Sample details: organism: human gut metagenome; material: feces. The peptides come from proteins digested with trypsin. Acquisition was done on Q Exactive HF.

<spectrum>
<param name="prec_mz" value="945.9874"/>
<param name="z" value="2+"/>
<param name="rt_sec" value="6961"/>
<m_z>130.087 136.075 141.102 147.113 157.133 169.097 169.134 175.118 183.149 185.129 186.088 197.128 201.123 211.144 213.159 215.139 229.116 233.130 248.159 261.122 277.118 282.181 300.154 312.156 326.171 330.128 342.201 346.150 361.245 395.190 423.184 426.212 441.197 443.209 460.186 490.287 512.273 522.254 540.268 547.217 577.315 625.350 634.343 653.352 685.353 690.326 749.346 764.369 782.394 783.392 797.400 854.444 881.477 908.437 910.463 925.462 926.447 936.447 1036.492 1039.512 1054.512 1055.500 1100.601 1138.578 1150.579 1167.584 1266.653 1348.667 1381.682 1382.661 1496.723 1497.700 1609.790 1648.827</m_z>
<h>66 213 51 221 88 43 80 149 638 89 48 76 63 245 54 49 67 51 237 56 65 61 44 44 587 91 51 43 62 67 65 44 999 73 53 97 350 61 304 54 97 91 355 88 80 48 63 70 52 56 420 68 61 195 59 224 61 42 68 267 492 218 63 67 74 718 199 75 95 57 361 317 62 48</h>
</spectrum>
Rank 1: LAPLDDVLEQYGSELTK
Est. probability: 0.99
Runners-up: nothing close
Modified residues: none; Chemical formula: C84H135N19O30; Monoisotopic mass: 1889.9622 Da; Mass error: -1.0 ppm; Matched intensity: 74%; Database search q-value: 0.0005; Residues the ladder does not order: L1-A2
Fragment matches:
y1	147.113
y2	248.159
y3	361.245
y4	490.287
y5	577.315
y6	634.343
y7	797.400
y8	925.462
y9	1054.512
y10	1167.584
y11	1266.653
y12	1381.682
y13	1496.723
y14	1609.790
b2	185.129
b3	282.181
y1-NH3	130.087
y8-NH3	908.437
y9-H2O	1036.492
y10-NH3	1150.579
a2	157.133
internal AP-CO	141.102
internal AP	169.097
internal PL-CO	183.149
internal LT-H2O	197.128
internal LD-CO	201.123
internal PL	211.144
internal VL	213.159
internal LT	215.139
internal LD	229.116
internal PLD	326.171
internal DDV	330.128
internal VLE	342.201
internal PLDD	441.197
internal LDDV	443.209
internal PLDDV	540.268
internal PLDDVL	653.352
immonium Y	136.075
y9 13C	1055.500